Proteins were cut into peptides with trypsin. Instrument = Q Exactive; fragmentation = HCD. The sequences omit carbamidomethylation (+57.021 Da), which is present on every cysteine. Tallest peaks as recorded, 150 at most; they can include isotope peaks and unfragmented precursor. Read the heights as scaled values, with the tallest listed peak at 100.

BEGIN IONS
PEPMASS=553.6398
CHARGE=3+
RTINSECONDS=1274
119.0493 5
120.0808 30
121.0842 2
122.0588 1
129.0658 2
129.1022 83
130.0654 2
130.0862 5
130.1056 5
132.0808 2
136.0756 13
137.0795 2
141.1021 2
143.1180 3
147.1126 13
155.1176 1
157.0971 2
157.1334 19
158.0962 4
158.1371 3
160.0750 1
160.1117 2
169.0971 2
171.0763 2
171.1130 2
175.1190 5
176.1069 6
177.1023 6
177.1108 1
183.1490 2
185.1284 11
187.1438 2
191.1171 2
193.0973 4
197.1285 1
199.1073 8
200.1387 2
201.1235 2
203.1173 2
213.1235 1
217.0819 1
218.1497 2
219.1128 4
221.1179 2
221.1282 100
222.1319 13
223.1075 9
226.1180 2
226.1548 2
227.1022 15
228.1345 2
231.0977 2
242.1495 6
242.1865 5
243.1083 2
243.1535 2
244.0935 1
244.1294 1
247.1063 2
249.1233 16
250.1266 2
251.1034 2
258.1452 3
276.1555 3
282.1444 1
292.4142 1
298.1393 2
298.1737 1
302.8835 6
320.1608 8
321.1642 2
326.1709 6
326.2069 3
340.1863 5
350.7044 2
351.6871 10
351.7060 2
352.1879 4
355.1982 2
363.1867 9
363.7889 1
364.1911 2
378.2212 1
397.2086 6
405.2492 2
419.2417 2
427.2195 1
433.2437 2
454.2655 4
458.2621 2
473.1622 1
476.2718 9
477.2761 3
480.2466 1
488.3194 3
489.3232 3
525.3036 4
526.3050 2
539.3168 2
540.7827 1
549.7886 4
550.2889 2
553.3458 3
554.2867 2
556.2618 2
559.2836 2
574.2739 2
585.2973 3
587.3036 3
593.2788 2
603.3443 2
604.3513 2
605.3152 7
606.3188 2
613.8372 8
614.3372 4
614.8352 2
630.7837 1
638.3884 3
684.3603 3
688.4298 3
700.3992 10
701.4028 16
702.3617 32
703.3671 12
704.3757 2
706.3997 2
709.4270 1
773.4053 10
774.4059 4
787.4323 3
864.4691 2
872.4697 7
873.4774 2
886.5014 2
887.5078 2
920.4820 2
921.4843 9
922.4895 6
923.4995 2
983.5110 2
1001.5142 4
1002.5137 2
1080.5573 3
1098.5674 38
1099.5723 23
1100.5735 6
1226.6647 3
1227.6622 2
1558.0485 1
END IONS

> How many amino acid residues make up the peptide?
Number of residues: 15.

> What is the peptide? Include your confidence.
TFAIKPEVAPELSEK
Est. probability: 99%

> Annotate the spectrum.
120.0808  immonium F
121.0842  immonium F iso1
129.1022  y(1)-H2O
130.0862  y(1)-NH3
130.1056  y(1)-H2O iso1
141.1021  int AP-CO
143.1180  int VA-CO
147.1126  y(1)
157.1334  int AI-CO
158.1371  int AI-CO iso1
169.0971  int AP
171.1130  int VA
185.1284  int AI
191.1171  int FA-CO
199.1073  int PE-CO
201.1235  int LS
217.0819  int SE
219.1128  int FA
221.1282  a(2)
222.1319  a(2) iso1
226.1548  int KP
227.1022  int PE
242.1865  int IK
249.1233  b(2)
250.1266  b(2) iso1
258.1452  y(2)-H2O
276.1555  y(2)
298.1393  int APE
320.1608  b(3)
321.1642  b(3) iso1
326.1709  int PEV
340.1863  int PEL
351.6871  y(6)++
352.1879  y(6)++ iso1
355.1982  int KPE
363.1867  y(3)
364.1911  y(3) iso1
397.2086  int PEVA
405.2492  a(4)
427.2195  int PELS
433.2437  b(4)
454.2655  int KPEV
458.2621  y(4)-H2O
476.2718  y(4)
477.2761  y(4) iso1
540.7827  y(10)-H2O++
549.7886  y(10)++
550.2889  y(10)++ iso1
556.2618  int PELSE
587.3036  y(5)-H2O
605.3152  y(5)
606.3188  y(5) iso1
613.8372  y(11)++
614.3372  y(11)++ iso1
614.8352  y(11)++ iso2
684.3603  y(6)-H2O
702.3617  y(6)
703.3671  y(6) iso1
704.3757  y(6) iso2
773.4053  y(7)
774.4059  y(7) iso1
787.4323  b(7)
872.4697  y(8)
873.4774  y(8) iso1
886.5014  b(8)
887.5078  b(8) iso1
983.5110  y(9)-H2O
1001.5142  y(9)
1002.5137  y(9) iso1
1080.5573  y(10)-H2O
1098.5674  y(10)
1099.5723  y(10) iso1
1100.5735  y(10) iso2
1226.6647  y(11)
1227.6622  y(11) iso1

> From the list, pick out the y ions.
y1, y2, y3, y4, y5, y6, y7, y8, y9, y10 and y11.

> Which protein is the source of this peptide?
F-box only protein 40 (Fbxo40, P62932), residues 544 to 558.

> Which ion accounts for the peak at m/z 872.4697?
The ion at m/z 872.4697 is y(8), corresponding to the last 8 residues (VAPELSEK), charge 1+.

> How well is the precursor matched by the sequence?
Error +2.9 ppm vs. calculated m/z 553.6382.